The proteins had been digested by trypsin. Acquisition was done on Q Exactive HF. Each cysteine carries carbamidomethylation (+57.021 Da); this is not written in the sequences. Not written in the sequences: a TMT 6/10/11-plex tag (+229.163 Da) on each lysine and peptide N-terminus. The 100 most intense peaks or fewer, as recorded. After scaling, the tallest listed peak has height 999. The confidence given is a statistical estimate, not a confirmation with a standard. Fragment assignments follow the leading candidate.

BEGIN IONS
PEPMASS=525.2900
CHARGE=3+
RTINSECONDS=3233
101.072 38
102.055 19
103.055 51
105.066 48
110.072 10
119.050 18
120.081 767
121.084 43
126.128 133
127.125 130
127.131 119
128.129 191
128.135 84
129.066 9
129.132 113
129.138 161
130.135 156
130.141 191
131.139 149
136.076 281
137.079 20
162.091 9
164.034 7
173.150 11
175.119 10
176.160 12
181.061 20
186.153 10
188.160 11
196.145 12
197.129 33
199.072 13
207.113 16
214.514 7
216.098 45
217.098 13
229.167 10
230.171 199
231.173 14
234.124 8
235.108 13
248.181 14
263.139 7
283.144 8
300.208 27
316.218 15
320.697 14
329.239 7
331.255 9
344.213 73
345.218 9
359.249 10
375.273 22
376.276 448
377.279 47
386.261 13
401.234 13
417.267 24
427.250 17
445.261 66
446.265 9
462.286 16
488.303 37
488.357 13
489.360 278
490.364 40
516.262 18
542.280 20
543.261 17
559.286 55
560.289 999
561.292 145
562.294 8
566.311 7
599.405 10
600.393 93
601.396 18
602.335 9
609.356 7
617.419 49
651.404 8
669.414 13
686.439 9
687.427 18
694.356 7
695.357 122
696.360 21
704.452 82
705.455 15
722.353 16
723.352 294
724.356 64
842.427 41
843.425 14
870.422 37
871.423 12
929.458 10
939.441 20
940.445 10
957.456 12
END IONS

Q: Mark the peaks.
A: {"376.276": "y(1) +K", "489.360": "y(2) +L", "617.419": "y(3) +Q", "704.452": "y(4) +S", "344.213": "b(1) +N", "445.261": "b(2) +T", "560.289": "b(3) +D", "723.352": "b(4) +Y", "870.422": "b(5) +F", "957.456": "b(6) +S", "359.249": "y(1)-NH3", "599.405": "y(3)-H2O", "600.393": "y(3)-NH3", "686.439": "y(4)-H2O", "687.427": "y(4)-NH3", "427.250": "b(2)-H2O", "542.280": "b(3)-H2O", "543.261": "b(3)-NH3", "939.441": "b(6)-H2O", "316.218": "a(1)", "417.267": "a(2)", "695.357": "a(4)", "842.427": "a(5)", "929.458": "a(6)", "207.113": "internal FS-CO", "216.098": "internal SQ", "217.098": "internal FS-H2O", "235.108": "internal FS", "101.072": "immonium Q", "120.081": "immonium F", "136.076": "immonium Y", "230.171": "cleaved tag", "126.128": "reporter ion", "127.125": "reporter ion", "127.131": "reporter ion", "128.129": "reporter ion", "128.135": "reporter ion", "129.132": "reporter ion", "129.138": "reporter ion", "130.135": "reporter ion", "130.141": "reporter ion", "131.139": "reporter ion", "121.084": "immonium F+i", "137.079": "immonium Y+i", "231.173": "cleaved tag+i", "345.218": "b(1)+i", "377.279": "y(1)+i", "446.265": "b(2)+i", "490.364": "y(2)+i", "561.292": "b(3)+i", "562.294": "b(3)+2i", "601.396": "y(3)-NH3+i", "696.360": "a(4)+i", "705.455": "y(4)+i", "724.356": "b(4)+i", "843.425": "a(5)+i", "871.423": "b(5)+i", "940.445": "b(6)-H2O+i"}

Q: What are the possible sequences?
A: NTDYFSQLK
Probability correct: 90%